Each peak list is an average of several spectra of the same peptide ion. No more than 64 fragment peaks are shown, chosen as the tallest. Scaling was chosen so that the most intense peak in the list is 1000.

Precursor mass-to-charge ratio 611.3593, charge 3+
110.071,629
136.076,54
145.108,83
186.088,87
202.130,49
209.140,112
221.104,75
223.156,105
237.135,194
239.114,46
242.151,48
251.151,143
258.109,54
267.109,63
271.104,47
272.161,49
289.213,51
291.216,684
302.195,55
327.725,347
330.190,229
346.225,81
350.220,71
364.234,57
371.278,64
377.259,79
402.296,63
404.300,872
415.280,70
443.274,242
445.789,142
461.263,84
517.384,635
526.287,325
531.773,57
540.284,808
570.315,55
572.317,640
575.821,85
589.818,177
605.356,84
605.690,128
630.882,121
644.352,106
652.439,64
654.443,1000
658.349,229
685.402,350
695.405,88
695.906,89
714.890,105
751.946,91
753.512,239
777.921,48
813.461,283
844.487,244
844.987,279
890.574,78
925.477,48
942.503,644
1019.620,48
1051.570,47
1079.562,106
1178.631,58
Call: [+144.1021]-GQIEIQEHVHLIK[+144.1021] [firm]
PTMs: an iTRAQ 4-plex tag on the N-terminus and an iTRAQ 4-plex tag on K13 | Molecular formula: C77[13C]6H138N22[15N]2O22 | Calculated monoisotopic mass: 1831.0560 Da | Share of listed intensity explained: 85% | Backbone bonds with an ion: 12 of 12
Fragment annotation: y1 +K[+144.1021] = 291.22; y2 +I = 404.30; y3 +L = 517.38; y4 +H = 654.44; y4++ = 327.73; y5 +V = 753.51; y5++ = 377.26; y6 +H = 890.57; y6++ = 445.79; y7 +E = 1019.62; y9++ +IQ = 630.88; y10++ +E = 695.41; y11++ +I = 751.95; b1 +[+144.1021]-G = 202.13; b2 +Q = 330.19; b3 +I = 443.27; b4 +E = 572.32; b5 +I = 685.40; b6 +Q = 813.46; b7 +E = 942.50; b8 +H = 1079.56; b8++ = 540.28; b9 +V = 1178.63; b9++ = 589.82; b10++ +H = 658.35; b11++ +L = 714.89; b7-NH3 = 925.48; b8-NH3++ = 531.77; a2 = 302.20; a3 = 415.28; a8 = 1051.57; precursor-H2O+++ = 605.36; precursor-NH3+++ = 605.69; int. HV-CO = 209.14; int. HL-CO = 223.16; int. HV = 237.14; int. EH-CO = 239.11; int. QI = 242.15; int. HL = 251.15; int. QE = 258.11; int. EH = 267.11; int. VHL = 350.22; int. HLI = 364.23; immonium H = 110.07; whole tag = 145.11; y10++ iso1 = 695.91

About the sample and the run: The sample was sourced from Plasmodium falciparum. Fragmented by HCD.